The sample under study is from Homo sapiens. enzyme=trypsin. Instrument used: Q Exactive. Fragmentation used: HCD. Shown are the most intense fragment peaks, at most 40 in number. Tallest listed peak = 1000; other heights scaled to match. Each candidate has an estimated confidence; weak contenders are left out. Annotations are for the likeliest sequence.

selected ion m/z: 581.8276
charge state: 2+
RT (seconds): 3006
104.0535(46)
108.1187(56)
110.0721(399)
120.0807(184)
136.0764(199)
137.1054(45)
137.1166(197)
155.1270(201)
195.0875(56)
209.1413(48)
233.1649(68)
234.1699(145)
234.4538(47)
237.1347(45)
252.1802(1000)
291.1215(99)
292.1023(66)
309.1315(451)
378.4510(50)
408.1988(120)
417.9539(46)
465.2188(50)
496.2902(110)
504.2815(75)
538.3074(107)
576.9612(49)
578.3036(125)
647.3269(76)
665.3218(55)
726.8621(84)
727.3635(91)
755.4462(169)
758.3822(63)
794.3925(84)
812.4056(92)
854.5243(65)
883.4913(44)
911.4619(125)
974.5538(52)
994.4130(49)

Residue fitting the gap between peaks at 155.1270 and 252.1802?
The match is proline (P): gap 97.0532, residue mass 97.0528.

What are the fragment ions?
y1 155.1270 | y2 252.1802 | y7 755.4462 | y8 854.5243 | y9^2 496.2902 | b3 309.1315 | b4 408.1988 | b5 465.2188 | b6 578.3036 | b8 812.4056 | b9 911.4619 | y1-18 137.1166 | y2-18 234.1699 | y9-17 974.5538 | b3-18 291.1215 | b3-17 292.1023 | b7-18 647.3269 | b8-18 794.3925 | int GH 195.0875 | int HV-28 209.1413 | int HV 237.1347 | immonium H 110.0721 | immonium F 120.0807

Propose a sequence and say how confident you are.
NGHVGISFVPK(+8.01) [near certain, 99%]

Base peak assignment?
The peak at m/z 252.1802 belongs to y2, i.e. the last 2 residues (PK), charge 1+.

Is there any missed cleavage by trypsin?
No missed sites.

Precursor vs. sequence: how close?
The calculated m/z comes out at 581.8266, for an error of +1.8 ppm.

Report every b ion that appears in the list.
b3, b4, b5, b6, b8 and b9.